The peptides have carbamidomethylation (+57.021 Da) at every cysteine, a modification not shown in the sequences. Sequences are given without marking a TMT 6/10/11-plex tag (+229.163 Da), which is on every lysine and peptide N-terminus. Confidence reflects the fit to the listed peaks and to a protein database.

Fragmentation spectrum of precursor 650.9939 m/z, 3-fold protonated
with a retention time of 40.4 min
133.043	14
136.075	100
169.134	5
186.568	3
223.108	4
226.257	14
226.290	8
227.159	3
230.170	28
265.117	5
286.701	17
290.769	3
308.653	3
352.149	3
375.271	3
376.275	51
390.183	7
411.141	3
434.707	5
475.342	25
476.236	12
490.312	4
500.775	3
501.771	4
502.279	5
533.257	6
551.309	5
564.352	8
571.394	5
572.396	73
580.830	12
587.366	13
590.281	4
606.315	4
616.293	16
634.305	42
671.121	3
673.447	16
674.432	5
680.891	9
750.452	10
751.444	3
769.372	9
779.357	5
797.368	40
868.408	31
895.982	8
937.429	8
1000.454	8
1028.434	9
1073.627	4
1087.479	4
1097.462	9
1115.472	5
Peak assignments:
m/z 376.275: y1 +K
m/z 475.342: y2 +V
m/z 572.396: y3 +P
m/z 286.701: y3^2+
m/z 673.447: y4 +T
m/z 476.236: b2 +MD
m/z 533.257: b3 +G
m/z 634.305: b4 +T
m/z 797.368: b5 +Y
m/z 868.408: b6 +A
m/z 1028.434: b7 +C
m/z 1115.472: b8 +S
m/z 616.293: b4-18
m/z 779.357: b5-18
m/z 1097.462: b8-18
m/z 606.315: a4
m/z 769.372: a5
m/z 1087.479: a8
m/z 265.117: int. TY
m/z 352.149: int. SYT
m/z 133.043: imm C(cam)
m/z 136.075: imm Y
m/z 230.170: cleaved tag
Interpretation: MDGTYACSYTPVK
Confidence in the match: confident
Mods: only the fixed ones
Calculated mass: 1949.9633 Da
Precursor error: -1.7 ppm
Share of listed intensity explained: 75%
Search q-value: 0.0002
Protein match: Filamin-B (FLNB, O75369)
Location: 700-712
Organism: Homo sapiens
Measured neutral mass: 1949.960 Da
Order taken from the database: M1-D2

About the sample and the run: Species sampled: Homo sapiens. Conditions of this sample: strain: SaOS-2; material: osteosarcoma cells; tmt mix: MST4 overexpression and empty vector control, three replicates each. Protease used: trypsin. Recorded with HCD fragmentation (instrument: Orbitrap Fusion).